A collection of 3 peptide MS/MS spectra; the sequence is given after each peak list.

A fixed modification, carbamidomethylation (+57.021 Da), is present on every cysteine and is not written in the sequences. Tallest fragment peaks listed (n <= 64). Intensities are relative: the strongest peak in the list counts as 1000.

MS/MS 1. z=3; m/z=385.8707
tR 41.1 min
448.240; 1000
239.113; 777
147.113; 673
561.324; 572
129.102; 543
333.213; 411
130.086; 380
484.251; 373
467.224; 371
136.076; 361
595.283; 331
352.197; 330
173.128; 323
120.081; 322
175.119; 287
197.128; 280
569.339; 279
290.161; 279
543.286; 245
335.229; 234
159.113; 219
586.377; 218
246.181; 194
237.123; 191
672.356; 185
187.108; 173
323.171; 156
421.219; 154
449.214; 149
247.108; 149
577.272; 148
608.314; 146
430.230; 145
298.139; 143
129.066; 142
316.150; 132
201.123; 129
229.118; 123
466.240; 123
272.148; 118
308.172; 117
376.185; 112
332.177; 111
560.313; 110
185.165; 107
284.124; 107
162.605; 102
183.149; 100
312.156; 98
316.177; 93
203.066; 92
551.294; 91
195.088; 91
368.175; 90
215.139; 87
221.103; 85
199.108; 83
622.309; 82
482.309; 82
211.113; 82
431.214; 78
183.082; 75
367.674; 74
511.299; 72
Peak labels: y1 147.113 | y2 246.181 | y3 333.213 | y4 448.240 | y5 561.324 | b2 239.113 | b3 352.197 | b4 467.224 | b5 595.283 | y1-H2O 129.102 | y1-NH3 130.086 | y4-H2O 430.230 | y4-NH3 431.214 | y6-NH3 672.356 | b2-H2O 221.103 | b4-H2O 449.214 | b5-H2O 577.272 | internal SV-CO 159.113 | internal SV 187.108 | internal TL-H2O 197.128 | internal LN(+0.98)-CO 201.123 | internal DS 203.066 | internal TL 215.139 | internal LN(+0.98) 229.118 | internal IDS-H2O 298.139 | internal IDS 316.150
Ranking:
- HTLN(+0.98)QIDSVK - 90%
- HTLNQ(+0.98)IDSVK - 5%
The fragments leave the site open.
Formula: C49H82N14O18
Cleavages seen: 8 of 9
From protein: Alpha-2-HS-glycoprotein (AHSG, P12763)

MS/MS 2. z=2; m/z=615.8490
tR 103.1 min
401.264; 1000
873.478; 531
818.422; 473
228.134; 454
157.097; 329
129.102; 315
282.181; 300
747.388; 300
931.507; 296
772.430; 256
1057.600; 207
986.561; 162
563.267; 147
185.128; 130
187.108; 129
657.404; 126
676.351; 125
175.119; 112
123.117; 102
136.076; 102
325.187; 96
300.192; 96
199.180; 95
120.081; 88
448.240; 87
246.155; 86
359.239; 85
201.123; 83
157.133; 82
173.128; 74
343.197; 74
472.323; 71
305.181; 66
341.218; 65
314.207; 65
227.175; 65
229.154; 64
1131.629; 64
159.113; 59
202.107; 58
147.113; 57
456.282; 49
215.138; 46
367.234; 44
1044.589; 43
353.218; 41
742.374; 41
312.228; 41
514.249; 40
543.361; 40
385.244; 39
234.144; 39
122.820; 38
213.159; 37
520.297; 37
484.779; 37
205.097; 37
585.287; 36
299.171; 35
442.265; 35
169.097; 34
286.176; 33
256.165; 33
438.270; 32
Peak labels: y1 147.113 | y2 234.144 | y3 305.181 | y4 448.240 | y5 563.267 | y6 676.351 | y7 747.388 | y8 818.422 | y9 931.507 | y10 1044.589 | y11 1131.629 | b2 187.108 | b3 300.192 | y1-H2O 129.102 | b2-H2O 169.097 | b3-H2O 282.181 | a2 159.113 | internal LAA 256.165 | internal SIL 314.207 | internal SILA 385.244
Ranking:
- VSILAAIDE(+14.02)ASK - 90%
Formula: C54H95N13O19
Cleavages seen: 11 of 11
From protein: Apolipoprotein A-I (APOA1, P15497)

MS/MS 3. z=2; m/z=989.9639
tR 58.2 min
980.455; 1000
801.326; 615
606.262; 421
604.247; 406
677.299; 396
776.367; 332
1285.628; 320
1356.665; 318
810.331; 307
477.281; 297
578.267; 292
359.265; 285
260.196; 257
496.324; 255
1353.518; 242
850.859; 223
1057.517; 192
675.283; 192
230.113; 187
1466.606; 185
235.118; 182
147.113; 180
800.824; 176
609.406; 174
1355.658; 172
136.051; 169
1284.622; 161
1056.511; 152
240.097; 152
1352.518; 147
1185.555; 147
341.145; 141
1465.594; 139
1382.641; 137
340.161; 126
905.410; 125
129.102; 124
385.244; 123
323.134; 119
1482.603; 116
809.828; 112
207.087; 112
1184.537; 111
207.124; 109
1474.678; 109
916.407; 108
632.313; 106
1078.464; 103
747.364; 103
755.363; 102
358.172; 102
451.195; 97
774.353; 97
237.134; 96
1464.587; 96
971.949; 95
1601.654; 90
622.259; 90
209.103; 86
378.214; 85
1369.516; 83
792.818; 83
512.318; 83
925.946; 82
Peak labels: y1 147.113 | y2 260.196 | y3 359.265 | y4 496.324 | y5 609.406 | y9 1056.511 | y10 1185.555 | y11 1284.622 | y12 1355.658 | y16^2 925.946 | b3 358.172 | y1-H2O 129.102 | b2-NH3 240.097 | b3-H2O 340.161 | b3-NH3 341.145 | b5-H2O 606.262 | b6-H2O 677.299 | b7-H2O 776.367 | b8-H2O 905.410 | b12-H2O 1352.518 | b13-H2O 1465.594 | internal HA 209.103 | internal QT 230.113 | internal HV 237.134 | y9 isotope 1057.517 | b12-H2O isotope 1353.518 | b13-H2O isotope 1466.606
Ranking:
- QQTQ(+0.98)HAVEGDCDIHVLK - 85%
Formula: C82H131N25O30S
Cleavages seen: 11 of 16
From protein: Alpha-2-HS-glycoprotein (AHSG, P12763)

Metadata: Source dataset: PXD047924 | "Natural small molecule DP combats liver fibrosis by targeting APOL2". Sample: Homo sapiens. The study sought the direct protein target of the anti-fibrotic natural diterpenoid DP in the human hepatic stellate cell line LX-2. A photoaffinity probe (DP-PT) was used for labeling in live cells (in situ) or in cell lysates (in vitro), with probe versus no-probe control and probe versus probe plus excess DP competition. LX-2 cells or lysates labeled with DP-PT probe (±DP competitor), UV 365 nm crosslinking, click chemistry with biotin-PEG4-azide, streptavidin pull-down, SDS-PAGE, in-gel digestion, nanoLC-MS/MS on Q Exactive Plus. Sample details: strain: LX-2; material: hepatic stellate cells (live-cell labeling); comparison: 20 µM DP-PT probe versus 20 µM DP-PT probe plus 100 µM DP. The proteins were cleaved with trypsin. Fragmentation | HCD.